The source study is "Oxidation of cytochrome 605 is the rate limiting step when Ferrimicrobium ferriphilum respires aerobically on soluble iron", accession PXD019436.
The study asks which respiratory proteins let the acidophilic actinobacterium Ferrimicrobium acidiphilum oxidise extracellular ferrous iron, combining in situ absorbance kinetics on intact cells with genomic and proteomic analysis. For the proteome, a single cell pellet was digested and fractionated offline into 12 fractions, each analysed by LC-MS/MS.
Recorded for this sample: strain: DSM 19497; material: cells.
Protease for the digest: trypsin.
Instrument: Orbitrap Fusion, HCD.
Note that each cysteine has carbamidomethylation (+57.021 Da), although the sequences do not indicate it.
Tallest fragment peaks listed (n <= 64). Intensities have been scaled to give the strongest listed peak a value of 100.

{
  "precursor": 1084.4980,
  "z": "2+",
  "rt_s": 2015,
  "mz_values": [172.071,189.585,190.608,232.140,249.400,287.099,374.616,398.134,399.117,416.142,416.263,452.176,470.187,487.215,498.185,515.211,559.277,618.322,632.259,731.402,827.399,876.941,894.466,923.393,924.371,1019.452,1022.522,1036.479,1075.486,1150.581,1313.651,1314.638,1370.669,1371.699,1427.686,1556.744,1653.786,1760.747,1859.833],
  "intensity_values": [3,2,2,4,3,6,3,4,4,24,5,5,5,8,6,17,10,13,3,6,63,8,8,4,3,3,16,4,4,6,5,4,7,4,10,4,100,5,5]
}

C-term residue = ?
R = arginine.

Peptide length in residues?
Residue count: 21.

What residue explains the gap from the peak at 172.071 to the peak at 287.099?
The distance between the peaks is 115.028, which fits the residue mass of aspartate (D), 115.027.

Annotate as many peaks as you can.
y(16)+ 1653.79, y(16)++ 827.40, b(4)+ 416.14, b(5)+ 515.21, y(10)+ 1022.52, y(6)+ 618.32, y(14)+ 1427.69, y(8)+ 894.47, y(17)++ 876.94, a(5)+ 487.22, y(13)+ 1370.67, b(5)-NH3+ 498.19, y(11)+ 1150.58, y(7)+ 731.40, b(3)+ 287.10, y(4)+ 416.26, y(12)+ 1313.65, parent-H2O++ 1075.49, b(4)-NH3+ 399.12, y(2)+ 232.14, b(4)-H2O+ 398.13, y(15)+ 1556.74, b(2)+ 172.07

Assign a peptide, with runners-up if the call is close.
NGDEVPEGGYQGAYISDLAGR
Match probability: 0.99

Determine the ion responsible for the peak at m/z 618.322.
The peak at m/z 618.322 comes from y(6)+, that is, the last 6 residues (SDLAGR), charge 1+.

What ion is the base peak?
The signal at m/z 1653.786 corresponds to y(16)+, namely the last 16 residues (PEGGYQGAYISDLAGR), charge 1+.

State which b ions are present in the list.
b2, b3, b4 and b5.